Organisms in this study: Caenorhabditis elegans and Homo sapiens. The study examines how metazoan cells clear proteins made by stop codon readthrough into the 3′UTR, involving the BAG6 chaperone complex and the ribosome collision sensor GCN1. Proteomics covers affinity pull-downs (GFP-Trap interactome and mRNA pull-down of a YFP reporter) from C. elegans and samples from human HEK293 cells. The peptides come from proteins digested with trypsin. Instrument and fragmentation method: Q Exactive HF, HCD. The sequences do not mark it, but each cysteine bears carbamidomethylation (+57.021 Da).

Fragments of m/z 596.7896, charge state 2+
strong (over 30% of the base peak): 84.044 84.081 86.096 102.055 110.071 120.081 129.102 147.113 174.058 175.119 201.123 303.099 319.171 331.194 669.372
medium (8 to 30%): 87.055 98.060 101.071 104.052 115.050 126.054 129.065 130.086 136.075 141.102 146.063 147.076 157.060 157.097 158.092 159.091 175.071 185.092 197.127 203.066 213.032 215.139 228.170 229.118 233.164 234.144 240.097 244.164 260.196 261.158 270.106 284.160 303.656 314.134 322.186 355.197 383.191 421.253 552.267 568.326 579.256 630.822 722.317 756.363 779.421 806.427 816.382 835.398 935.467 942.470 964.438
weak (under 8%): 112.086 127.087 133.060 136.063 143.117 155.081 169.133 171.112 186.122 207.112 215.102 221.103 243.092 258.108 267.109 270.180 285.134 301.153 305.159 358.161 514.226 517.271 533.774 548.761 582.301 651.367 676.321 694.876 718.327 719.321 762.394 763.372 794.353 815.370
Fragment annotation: 175.119 = y1 | 322.186 = y2 | 421.253 = y3 | 568.326 = y4 | 669.372 = y5 | 806.427 = y6 | 935.467 = y7 | 258.108 = b2 | 158.092 = y1-NH3 | 305.159 = y2-NH3 | 651.367 = y5-H2O | 240.097 = b2-H2O | 102.055 = a1 | 84.044 = immonium E-H2O | 101.071 = immonium Q | 110.071 = immonium H | 112.086 = immonium R-NH3 | 120.081 = immonium F
Best match: EQEHTFVFR - confident, 99%
Modified residues: none; Calculated monoisotopic mass: 1191.5673 Da; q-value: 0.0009; Neutral mass: 1191.565 Da